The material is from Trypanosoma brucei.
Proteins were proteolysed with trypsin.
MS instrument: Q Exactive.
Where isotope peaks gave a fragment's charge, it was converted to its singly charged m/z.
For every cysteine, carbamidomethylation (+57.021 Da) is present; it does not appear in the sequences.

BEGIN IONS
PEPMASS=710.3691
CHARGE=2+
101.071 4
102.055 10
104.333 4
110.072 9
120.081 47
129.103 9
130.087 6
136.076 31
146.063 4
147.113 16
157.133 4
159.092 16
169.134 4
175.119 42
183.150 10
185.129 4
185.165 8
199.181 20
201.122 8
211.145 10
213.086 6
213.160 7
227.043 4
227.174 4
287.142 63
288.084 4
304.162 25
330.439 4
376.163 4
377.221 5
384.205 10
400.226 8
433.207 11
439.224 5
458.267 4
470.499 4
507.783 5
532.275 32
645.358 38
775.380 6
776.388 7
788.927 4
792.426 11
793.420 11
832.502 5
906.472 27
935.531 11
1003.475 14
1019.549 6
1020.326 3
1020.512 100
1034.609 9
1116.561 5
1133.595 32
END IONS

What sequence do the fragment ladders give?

The precursor's neutral mass is 1418.724 Da, given m/z 710.3691 and charge 2+.

y series, reading in from the C-terminus, initial value water plus a proton (19.018):
y1 175.119: +156.101 = R
y2 304.162: +129.043 = E
y3 433.207: +129.045 = E
y4 532.275: +99.068 = V
y5 645.358: +113.083 = L/I
y6 792.426: +147.068 = F
y7 906.472: +114.046 = N
y8 1020.512: +114.040 = N
y9 1133.595: +113.083 = L/I
MH+ exceeds the last y ion by 286.14, corresponding to unidentified residues

Starting from a proton (1.007), the b series reads from the N-terminus:
b 287.142: +286.135 = unidentified residues
b 400.226: +113.084 = L/I
b 775.380: +375.154 = unidentified residues

These singly charged ions give only part of the sequence: [286.135 Da]LNNFLVEER. I and L are not distinguished.

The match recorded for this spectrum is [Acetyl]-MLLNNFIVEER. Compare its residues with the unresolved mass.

[Acetyl]-ML accounts for the 286.135 gap (calc. 286.135).
Calculated mass 1418.723 Da; observed 1418.724 Da.

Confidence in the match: 0.99
Peak identities: 175.119: y1 | 304.162: y2 | 433.207: y3 | 532.275: y4 | 645.358: y5 | 792.426: y6 | 906.472: y7 | 1020.512: y8 | 1133.595: y9 | 287.142: b2 | 400.226: b3 | 775.380: b6 | 1003.475: y8-NH3 | 146.063: a1 | 185.165: internal IV-CO | 199.181: internal LL-CO | 213.160: internal IV | 227.174: internal LL | 376.163: internal NNF | 102.055: immonium E | 120.081: immonium F